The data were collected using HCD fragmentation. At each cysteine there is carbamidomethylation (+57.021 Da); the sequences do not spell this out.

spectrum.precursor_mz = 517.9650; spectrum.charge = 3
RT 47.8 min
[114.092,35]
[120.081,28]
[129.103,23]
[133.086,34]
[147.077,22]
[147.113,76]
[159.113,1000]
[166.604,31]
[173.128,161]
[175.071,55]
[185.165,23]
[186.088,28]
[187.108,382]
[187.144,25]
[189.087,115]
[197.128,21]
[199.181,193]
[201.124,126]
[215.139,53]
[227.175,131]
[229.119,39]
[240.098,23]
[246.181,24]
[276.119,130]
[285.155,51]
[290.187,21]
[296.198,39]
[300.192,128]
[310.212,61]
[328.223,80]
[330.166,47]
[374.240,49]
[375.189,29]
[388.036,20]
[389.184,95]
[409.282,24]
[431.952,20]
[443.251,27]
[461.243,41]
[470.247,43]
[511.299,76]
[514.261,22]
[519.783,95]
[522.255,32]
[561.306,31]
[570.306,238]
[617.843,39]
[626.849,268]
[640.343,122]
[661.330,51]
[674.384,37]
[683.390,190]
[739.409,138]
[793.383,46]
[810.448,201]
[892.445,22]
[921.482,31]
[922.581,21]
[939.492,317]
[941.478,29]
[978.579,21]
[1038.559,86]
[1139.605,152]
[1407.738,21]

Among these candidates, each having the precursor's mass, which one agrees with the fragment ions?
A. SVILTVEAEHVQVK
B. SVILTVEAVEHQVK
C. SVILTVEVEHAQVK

Best fit: B

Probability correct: 99%
Ions assigned: y1-H2O at 129.103, y1 at 147.113, a2 at 159.113, internal TV-CO at 173.128, b2 at 187.108, internal LT-CO at 187.144, internal LT-H2O at 197.128, internal IL-CO at 199.181, internal TV at 201.124, internal LT at 215.139, internal IL at 227.175, internal VE at 229.119, y2 at 246.181, b3 at 300.192, internal ILT-H2O at 310.212, internal ILT at 328.223, internal TVE at 330.166, y3 at 374.240, internal LTVE at 443.251, y8-H2O^2+ at 461.243, y8^2+ at 470.247, y4 at 511.299, y9^2+ at 519.783, y10-H2O^2+ at 561.306, y10^2+ at 570.306, y11-H2O^2+ at 617.843, y11^2+ at 626.849, y5 at 640.343, y12-H2O^2+ at 674.384, y12^2+ at 683.390, y6 at 739.409, y7 at 810.448, y8-H2O at 921.482, y8 at 939.492, y9 at 1038.559, y10 at 1139.605